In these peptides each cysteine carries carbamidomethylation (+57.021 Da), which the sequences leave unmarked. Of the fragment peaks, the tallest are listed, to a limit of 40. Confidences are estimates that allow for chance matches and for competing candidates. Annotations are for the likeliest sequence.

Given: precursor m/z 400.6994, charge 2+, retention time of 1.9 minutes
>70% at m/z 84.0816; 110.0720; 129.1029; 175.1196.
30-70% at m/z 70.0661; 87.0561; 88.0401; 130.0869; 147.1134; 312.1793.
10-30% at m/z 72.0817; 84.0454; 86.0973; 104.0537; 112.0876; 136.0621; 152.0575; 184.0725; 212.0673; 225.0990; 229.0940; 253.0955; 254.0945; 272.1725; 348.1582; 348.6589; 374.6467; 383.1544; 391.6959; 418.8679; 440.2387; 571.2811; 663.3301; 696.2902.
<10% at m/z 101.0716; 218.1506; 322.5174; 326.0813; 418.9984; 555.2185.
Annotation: 147.1134 -> y1 +K, 663.3301 -> y7, 225.0990 -> b2 +HS, 555.2185 -> b6, 129.1029 -> y1-H2O, 130.0869 -> y1-NH3, 391.6959 -> precursor-H2O^2, 72.0817 -> Imm-V, 84.0454 -> Imm-E-H2O, 84.0816 -> Imm-K-NH3, 110.0720 -> Imm-H
Proposed sequence: HSSEGGVK
Probability: 98%
Modifications: none | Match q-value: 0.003 | Taxon: Homo sapiens | Observed mass: 799.384 Da | Residues whose order the peaks leave open: S3-G6

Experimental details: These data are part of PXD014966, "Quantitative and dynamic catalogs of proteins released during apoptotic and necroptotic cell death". In terms of species, the sample is from Homo sapiens. The study maps proteins released by human myeloid cells undergoing TNF-induced apoptosis or necroptosis using label-free proteomics in time-course experiments. These runs are total proteomes of cells treated with vehicle, a caspase inhibitor, or TNF plus a SMAC mimetic for 1 to 7 hours. Recorded for this sample: time: 3 h; method: label-free. Proteins were subjected to digestion with trypsin. Fragmentation was done with HCD.